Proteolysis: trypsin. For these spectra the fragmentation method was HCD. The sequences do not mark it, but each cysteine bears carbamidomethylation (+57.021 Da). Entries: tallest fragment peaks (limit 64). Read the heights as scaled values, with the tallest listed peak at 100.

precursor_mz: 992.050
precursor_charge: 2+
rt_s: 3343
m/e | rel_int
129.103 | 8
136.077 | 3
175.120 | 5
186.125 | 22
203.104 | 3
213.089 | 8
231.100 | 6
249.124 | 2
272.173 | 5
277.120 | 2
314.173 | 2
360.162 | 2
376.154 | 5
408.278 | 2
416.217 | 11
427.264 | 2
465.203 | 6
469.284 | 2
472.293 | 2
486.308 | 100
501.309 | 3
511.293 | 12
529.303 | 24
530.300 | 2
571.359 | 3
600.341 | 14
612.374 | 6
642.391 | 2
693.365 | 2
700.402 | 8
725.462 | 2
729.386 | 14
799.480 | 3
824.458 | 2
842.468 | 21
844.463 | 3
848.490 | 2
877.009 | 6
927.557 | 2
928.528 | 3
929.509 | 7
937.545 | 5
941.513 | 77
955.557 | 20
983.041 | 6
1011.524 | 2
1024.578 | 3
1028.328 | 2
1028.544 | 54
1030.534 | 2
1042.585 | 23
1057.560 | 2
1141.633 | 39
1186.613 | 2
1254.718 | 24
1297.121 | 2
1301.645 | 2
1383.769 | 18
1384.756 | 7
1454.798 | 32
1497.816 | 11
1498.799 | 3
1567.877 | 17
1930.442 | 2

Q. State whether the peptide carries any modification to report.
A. No modifications to list.

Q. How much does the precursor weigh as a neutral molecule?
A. (m/z − 1.00728) × 2 = 1982.085 Da.

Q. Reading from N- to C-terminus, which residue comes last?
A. That is arginine (R).

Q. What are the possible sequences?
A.
1. TEGKIAELLSPGSVDPLTR, secure

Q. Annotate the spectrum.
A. 175.120: y1, 186.125: internal-GK, 203.104: a2, 213.089: b2-H2O, 231.100: b2, 314.173: internal-IAE, 416.217: b4, 469.284: y4-NH3, 486.308: y4, 501.309: a5, 511.293: b5-H2O, 529.303: b5, 600.341: b6, 700.402: y6, 729.386: b7, 824.458: b8-H2O, 842.468: b8, 844.463: y8, 848.490: y16++, 877.009: y17++, 927.557: a9, 937.545: b9-H2O, 941.513: y9, 955.557: b9, 983.041: p-H2O++, 1011.524: y10-NH3, 1024.578: b10-H2O, 1028.544: y10, 1042.585: b10, 1141.633: y11, 1254.718: y12, 1383.769: y13, 1454.798: y14, 1567.877: y15

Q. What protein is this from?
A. Serpin B6 (SERPINB6, P35237), residues 142 to 160.

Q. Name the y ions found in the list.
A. y1, y4, y6, y8, y9, y10, y11, y12, y13, y14, y15, y16 and y17.

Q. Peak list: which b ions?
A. b2, b4, b5, b6, b7, b8, b9 and b10.

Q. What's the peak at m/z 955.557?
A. m/z 955.557: b9, the first 9 residues (TEGKIAELL), charge 1+.